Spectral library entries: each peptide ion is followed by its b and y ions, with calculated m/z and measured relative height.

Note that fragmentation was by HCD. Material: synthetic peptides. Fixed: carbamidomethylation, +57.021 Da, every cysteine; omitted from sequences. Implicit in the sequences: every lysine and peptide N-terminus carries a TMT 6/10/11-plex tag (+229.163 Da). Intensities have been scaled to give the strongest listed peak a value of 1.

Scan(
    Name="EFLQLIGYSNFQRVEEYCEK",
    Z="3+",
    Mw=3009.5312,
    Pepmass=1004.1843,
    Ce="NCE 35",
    mz=np.array([359.213, 376.276, 505.318, 506.281, 619.365, 665.349, 735.366, 747.424, 808.901, 828.412, 860.508, 909.438, 913.494, 957.455, 973.592, 1019.481, 1030.613, 1076.023, 1086.497, 1092.070, 1132.565, 1185.566, 1193.677, 1196.594, 1253.136, 1253.617, 1318.139, 1326.670]),
    y=np.array([0.73, 0.80, 0.13, 0.67, 0.53, 0.27, 0.07, 1.00, 0.07, 0.40, 0.80, 0.07, 0.07, 0.20, 0.47, 0.33, 0.20, 0.20, 0.27, 0.07, 0.20, 0.20, 0.07, 0.27, 0.13, 0.33, 0.07, 0.13]),
    annotation=["b1", "y1", "y2", "b2", "b3", "y3", "y9++", "b4", "y10++", "y4", "b5", "y12++", "b13++", "y5", "b6", "y14++", "b7", "y15++", "y6", "b16++", "y16++", "y7", "b8", "y17++", "y18++", "b18++", "b19++", "y19++"]
)

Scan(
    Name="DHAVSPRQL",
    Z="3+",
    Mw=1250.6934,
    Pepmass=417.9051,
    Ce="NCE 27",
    mz=np.array([132.102, 241.632, 257.161, 277.150, 300.677, 326.684, 345.197, 350.211, 370.200, 416.262, 454.259, 482.256, 496.777, 513.314, 553.293, 560.807, 600.346, 652.362, 699.415, 739.394, 770.452]),
    y=np.array([0.02, 0.92, 0.08, 0.74, 0.05, 0.15, 0.16, 0.01, 0.11, 0.03, 0.10, 0.81, 0.03, 0.48, 0.43, 0.01, 1.00, 0.03, 0.41, 0.02, 0.09]),
    annotation=["y1", "b2++", "y4++", "b3++", "y5++", "b4++", "b1", "y6++", "b5++", "y3", "y8++", "b2", "b7++", "y4", "b3", "b8++", "y5", "b4", "y6", "b5", "y7"]
)

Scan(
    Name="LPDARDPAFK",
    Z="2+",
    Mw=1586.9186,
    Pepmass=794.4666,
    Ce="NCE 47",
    mz=np.array([343.254, 376.276, 517.303, 523.344, 533.298, 555.334, 594.381, 626.371, 691.434, 782.472, 806.461, 897.499, 1033.599, 1245.679]),
    y=np.array([1.00, 0.51, 0.11, 0.34, 0.06, 0.50, 0.14, 0.09, 0.78, 0.06, 0.05, 0.16, 0.12, 0.02]),
    annotation=["b1", "y1", "y7++", "y2", "b8++", "b3", "y3", "b4", "y4", "b5", "y5", "b6", "y7", "y9"]
)

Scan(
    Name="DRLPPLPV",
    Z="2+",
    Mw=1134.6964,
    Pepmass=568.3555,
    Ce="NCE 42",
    mz=np.array([215.139, 345.197, 356.221, 404.748, 461.290, 501.298, 509.816, 522.329, 614.382, 791.514, 808.488, 921.572]),
    y=np.array([1.00, 0.06, 0.31, 0.62, 0.13, 0.17, 0.03, 0.11, 0.05, 0.03, 0.03, 0.06]),
    annotation=["y2", "b1", "b4++", "b5++", "b6++", "b2", "b7++", "y5", "b3", "y7", "b5", "b6"]
)

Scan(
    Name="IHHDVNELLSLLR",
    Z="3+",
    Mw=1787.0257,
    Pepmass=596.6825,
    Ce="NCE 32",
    mz=np.array([175.119, 288.203, 309.190, 343.254, 366.703, 401.287, 416.237, 473.259, 480.313, 488.319, 537.780, 594.322, 601.403, 617.372, 650.864, 654.867, 694.380, 714.487, 732.399, 831.467, 843.530, 957.573, 1056.641, 1171.668]),
    y=np.array([0.08, 0.02, 0.10, 0.07, 1.00, 0.03, 0.23, 0.24, 0.37, 0.19, 0.44, 0.16, 0.28, 0.05, 0.04, 0.11, 0.02, 0.21, 0.05, 0.03, 0.13, 0.32, 0.15, 0.12]),
    annotation=["y1", "y2", "b3++", "b1", "b4++", "y3", "b5++", "b6++", "b2", "y4", "b7++", "b8++", "y5", "b3", "b9++", "y11++", "b10++", "y6", "b4", "b5", "y7", "y8", "y9", "y10"]
)